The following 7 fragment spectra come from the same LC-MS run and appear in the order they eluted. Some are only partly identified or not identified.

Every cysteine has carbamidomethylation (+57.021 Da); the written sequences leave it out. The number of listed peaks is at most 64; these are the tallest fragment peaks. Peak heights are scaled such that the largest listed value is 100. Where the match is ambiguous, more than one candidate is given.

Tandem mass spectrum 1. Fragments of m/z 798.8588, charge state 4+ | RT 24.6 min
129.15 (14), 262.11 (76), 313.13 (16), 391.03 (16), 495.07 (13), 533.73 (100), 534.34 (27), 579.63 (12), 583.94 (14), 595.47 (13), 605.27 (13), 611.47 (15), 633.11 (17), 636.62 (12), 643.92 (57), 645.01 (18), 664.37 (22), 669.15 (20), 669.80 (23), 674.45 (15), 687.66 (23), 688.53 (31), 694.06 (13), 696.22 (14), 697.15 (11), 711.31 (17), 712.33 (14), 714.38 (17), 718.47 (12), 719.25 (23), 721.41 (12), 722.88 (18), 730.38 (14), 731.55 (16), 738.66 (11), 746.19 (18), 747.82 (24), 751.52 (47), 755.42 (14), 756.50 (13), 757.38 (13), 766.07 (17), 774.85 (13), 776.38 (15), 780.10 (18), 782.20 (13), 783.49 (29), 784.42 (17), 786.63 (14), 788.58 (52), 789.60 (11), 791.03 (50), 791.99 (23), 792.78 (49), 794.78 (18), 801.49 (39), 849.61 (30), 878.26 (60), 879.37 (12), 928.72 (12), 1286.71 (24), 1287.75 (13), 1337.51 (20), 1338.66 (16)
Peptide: GDAM(ox)KAGEMGGGSGNTGVPGASPAAEGNKNQDSR isolated at M+1
Confidence in the match: 70%
Also possible: GDSMKAGEMGGGSGNTGVPGASPAAEGNKNQDSR isolated at M+1 15%
Neutral mass: 3191.406 Da (M+1 peak)
Matched peaks (top candidate): y2 at 262.11, y11++ at 595.47, y12 at 1286.71, y12++ at 643.92, y13++ at 687.66, y14++ at 722.88, y15++ at 751.52, y17++ at 849.61, y18++ at 878.26, y19++ at 928.72, y29++ at 1337.51, b4 at 391.03, b8 at 776.38, b15++ at 669.15, b17++ at 747.82, y6-NH3 at 730.38, b18-H2O++ at 788.58, y12 iso1 at 1287.75

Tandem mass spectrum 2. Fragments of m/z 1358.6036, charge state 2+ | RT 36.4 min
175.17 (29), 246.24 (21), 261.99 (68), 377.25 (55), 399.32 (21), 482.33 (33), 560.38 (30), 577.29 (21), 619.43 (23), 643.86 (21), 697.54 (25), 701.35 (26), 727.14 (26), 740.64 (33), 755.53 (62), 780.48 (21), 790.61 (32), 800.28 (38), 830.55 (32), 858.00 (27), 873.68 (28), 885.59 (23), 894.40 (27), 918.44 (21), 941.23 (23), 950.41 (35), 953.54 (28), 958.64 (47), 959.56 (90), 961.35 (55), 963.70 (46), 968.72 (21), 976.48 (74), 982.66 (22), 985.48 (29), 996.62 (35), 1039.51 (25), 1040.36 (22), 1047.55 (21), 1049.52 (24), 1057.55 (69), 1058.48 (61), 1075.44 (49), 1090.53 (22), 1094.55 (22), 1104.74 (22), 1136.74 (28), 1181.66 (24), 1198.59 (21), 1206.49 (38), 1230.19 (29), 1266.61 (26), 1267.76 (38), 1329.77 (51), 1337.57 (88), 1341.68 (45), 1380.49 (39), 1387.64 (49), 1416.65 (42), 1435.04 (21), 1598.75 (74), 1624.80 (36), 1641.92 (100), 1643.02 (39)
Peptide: AGEMGGGSGNTGVPGASPAAEGNK(carb)NQDSR
Confidence in the match: 90%
Also possible: none
Calculated mass: 2715.1903 Da
Share of listed intensity explained: 40%
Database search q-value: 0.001
Neutral mass: 2715.193 Da
Matched peaks: y1 at 175.17, y2 at 261.99, y3 at 377.25, y5 at 619.43, y6 at 790.61, y8 at 961.35, y9 at 1090.53, y12 at 1329.77, y13 at 1416.65, y16 at 1641.92, y19++ at 950.41, y26++ at 1230.19, b7 at 560.38, b12 at 976.48, b13 at 1075.44, b17 at 1387.64, b24++ at 1049.52, y19-H2O++ at 941.23, b10-H2O at 800.28, b13-H2O at 1057.55, a13 at 1047.55, y16 iso1 at 1643.02

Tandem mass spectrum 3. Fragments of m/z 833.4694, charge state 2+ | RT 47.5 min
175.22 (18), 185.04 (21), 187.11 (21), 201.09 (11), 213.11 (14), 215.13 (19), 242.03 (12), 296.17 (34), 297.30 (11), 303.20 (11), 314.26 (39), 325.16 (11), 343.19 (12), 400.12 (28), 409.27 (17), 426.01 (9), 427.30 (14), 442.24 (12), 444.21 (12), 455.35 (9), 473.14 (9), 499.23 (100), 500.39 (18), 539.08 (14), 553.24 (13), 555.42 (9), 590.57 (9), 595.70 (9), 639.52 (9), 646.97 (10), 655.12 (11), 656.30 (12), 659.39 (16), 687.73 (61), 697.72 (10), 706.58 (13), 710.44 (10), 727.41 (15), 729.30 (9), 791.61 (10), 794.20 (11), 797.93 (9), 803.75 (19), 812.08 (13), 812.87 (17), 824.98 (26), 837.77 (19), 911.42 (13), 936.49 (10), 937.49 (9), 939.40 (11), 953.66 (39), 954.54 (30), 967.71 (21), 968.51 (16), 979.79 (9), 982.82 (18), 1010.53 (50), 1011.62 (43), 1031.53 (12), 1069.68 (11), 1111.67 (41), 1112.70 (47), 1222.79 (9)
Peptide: LVTLQTGPEGK(carb)PVQR
Confidence in the match: 90%
Also possible: none
Calculated mass: 1664.9210 Da
Share of listed intensity explained: 38%
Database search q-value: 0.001
Neutral mass: 1664.924 Da
Matched peaks: y1 at 175.22, y2 at 303.20, y4 at 499.23, y6 at 727.41, y8 at 953.66, y9 at 1010.53, y10 at 1111.67, b2 at 213.11, b3 at 314.26, b4 at 427.30, b5 at 555.42, b6 at 656.30, b9 at 939.40, y6-NH3 at 710.44, b3-H2O at 296.17, b4-H2O at 409.27, b6-NH3 at 639.52, y4 iso1 at 500.39

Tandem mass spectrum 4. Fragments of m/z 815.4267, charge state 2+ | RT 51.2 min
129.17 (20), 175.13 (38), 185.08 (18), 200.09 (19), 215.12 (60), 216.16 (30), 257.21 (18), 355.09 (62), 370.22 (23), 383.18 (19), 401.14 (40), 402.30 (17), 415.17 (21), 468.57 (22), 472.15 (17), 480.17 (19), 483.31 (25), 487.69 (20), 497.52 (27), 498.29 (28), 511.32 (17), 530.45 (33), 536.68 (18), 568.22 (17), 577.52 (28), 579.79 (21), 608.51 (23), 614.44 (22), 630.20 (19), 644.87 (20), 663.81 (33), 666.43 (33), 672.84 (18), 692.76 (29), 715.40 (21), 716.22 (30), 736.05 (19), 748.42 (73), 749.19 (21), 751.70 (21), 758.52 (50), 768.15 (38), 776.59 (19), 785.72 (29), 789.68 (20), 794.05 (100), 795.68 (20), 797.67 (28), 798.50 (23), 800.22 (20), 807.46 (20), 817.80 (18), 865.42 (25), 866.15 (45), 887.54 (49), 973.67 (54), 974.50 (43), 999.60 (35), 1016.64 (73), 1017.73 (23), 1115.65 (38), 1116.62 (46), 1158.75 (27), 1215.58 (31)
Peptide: LEGTNVEEGK(carb)EIIR
Confidence in the match: 90%
Also possible: none
Calculated mass: 1628.8370 Da
Share of listed intensity explained: 26%
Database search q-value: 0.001
Neutral mass: 1628.839 Da
Matched peaks: y1 at 175.13, y4 at 530.45, y6 at 758.52, y7 at 887.54, y8 at 1016.64, y9 at 1115.65, b4 at 401.14, b6 at 614.44, b4-H2O at 383.18, b5-NH3 at 498.29, a2 at 215.12, a7 at 715.40, y8 iso1 at 1017.73

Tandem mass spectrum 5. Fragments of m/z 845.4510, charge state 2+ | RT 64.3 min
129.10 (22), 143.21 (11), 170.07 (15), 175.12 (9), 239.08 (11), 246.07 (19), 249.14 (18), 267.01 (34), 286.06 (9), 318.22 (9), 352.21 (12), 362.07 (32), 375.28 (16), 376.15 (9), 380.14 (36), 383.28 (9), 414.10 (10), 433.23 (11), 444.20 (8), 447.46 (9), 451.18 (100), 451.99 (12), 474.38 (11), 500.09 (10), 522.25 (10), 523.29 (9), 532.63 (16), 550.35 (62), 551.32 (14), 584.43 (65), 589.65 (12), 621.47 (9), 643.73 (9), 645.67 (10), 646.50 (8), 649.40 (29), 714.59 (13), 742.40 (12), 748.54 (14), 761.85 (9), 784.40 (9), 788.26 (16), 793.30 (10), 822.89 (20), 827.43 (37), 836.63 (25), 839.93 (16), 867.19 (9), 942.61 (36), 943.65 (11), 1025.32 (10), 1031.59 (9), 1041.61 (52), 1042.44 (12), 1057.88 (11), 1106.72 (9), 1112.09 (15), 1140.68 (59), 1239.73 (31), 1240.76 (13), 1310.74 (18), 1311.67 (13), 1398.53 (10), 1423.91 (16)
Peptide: (fo)-HTLAVVVDNEPGALAR
Confidence in the match: 85%
Also possible: none
Calculated mass: 1688.8846 Da
Share of listed intensity explained: 68%
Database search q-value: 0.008
Neutral mass: 1688.887 Da
Matched peaks: y1 at 175.12, y2 at 246.07, y6 at 584.43, y8 at 827.43, y9 at 942.61, y10 at 1041.61, y11 at 1140.68, y12 at 1239.73, y13 at 1310.74, y14 at 1423.91, b2 at 267.01, b3 at 380.14, b4 at 451.18, b5 at 550.35, b6 at 649.40, b7 at 748.54, b10 at 1106.72, b2-H2O at 249.14, b3-H2O at 362.07, b4-H2O at 433.23, a2 at 239.08, a3 at 352.21, a5 at 522.25, a6 at 621.47, precursor-H2O++ at 836.63, b4 iso1 at 451.99, b5 iso1 at 551.32, y9 iso1 at 943.65, y10 iso1 at 1042.44, y12 iso1 at 1240.76, y13 iso1 at 1311.67

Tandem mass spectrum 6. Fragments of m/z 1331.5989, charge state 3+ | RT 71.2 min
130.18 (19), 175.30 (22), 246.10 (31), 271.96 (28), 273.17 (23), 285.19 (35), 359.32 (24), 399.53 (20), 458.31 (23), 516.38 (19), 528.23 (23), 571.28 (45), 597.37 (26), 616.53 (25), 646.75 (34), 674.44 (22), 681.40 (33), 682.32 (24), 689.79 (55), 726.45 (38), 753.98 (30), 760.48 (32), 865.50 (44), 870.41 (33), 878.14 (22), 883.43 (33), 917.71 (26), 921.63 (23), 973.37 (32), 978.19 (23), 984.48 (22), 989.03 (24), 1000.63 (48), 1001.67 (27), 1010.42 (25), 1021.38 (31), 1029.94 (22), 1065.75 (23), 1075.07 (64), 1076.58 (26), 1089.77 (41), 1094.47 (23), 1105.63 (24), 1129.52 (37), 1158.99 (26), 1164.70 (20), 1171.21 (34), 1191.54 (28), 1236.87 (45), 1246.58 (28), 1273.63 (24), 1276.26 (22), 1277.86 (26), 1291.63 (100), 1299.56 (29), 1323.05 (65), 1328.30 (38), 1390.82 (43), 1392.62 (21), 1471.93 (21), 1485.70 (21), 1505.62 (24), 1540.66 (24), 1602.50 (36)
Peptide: AVEVKEGATDPDSGSNPTDDGSIDMLVGGTDDATEQEIR isolated at M+1
Confidence in the match: 70%
Also possible: AVEVKEGATDPDSGSN(deam)PTDDGSIDMLVGGTDDATEQEIR 15%
Neutral mass: 3991.775 Da (M+1 peak)
Matched peaks (top candidate): y1 at 175.30, y5 at 674.44, y9 at 1076.58, y12 at 1291.63, b10 at 1000.63, b13 at 1299.56, b22++ at 1065.75, y12-H2O at 1273.63, y14-H2O at 1485.70, b16-NH3 at 1540.66, b20-H2O++ at 984.48, b4 or y3-H2O at 399.53, y13 or y27++ at 1390.82, b10 iso1 at 1001.67

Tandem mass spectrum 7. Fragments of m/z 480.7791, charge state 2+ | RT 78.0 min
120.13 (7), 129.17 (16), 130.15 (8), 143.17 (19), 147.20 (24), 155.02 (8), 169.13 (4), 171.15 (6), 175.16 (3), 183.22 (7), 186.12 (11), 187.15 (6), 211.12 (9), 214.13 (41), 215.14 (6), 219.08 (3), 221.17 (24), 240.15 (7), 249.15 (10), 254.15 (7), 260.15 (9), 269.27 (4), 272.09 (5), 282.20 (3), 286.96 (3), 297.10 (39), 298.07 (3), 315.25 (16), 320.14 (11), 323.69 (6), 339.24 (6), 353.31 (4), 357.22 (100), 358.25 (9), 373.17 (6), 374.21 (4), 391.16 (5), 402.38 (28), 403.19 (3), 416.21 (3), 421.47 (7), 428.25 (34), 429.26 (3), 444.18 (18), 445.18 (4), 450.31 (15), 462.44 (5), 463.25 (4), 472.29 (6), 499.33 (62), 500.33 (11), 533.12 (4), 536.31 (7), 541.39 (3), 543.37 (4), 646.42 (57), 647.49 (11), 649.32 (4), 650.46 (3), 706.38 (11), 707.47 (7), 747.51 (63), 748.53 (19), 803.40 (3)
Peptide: (carb)-GITFAAPLK
Confidence in the match: 85%
Also possible: none
Calculated mass: 959.5440 Da
Share of listed intensity explained: 66%
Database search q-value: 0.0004
Neutral mass: 959.544 Da
Matched peaks: y1 at 147.20, y2 at 260.15, y3 at 357.22, y4 at 428.25, y5 at 499.33, y6 at 646.42, y6++ at 323.69, y7 at 747.51, b2 at 214.13, b3 at 315.25, y1-H2O at 129.17, y3-H2O at 339.24, b3-H2O at 297.10, b4-H2O at 444.18, a2 at 186.12, F immonium at 120.13, y3 iso1 at 358.25, y4 iso1 at 429.26, b4-H2O iso1 at 445.18, y5 iso1 at 500.33, y6 iso1 at 647.49, y7 iso1 at 748.53

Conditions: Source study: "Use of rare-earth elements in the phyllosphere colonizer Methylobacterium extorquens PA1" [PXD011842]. This one is from Methylorubrum extorquens PA1. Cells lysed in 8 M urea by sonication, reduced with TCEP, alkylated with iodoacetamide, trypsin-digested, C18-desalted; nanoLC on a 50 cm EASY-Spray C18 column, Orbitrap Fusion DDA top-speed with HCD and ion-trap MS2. Conditions of this sample: strain: PA1; material: bacterial cells. Digestion of the proteins employed trypsin. MS/MS on Orbitrap Fusion, fragmentation by HCD. Low-resolution MS/MS; allow 0.5 m/z on fragment masses.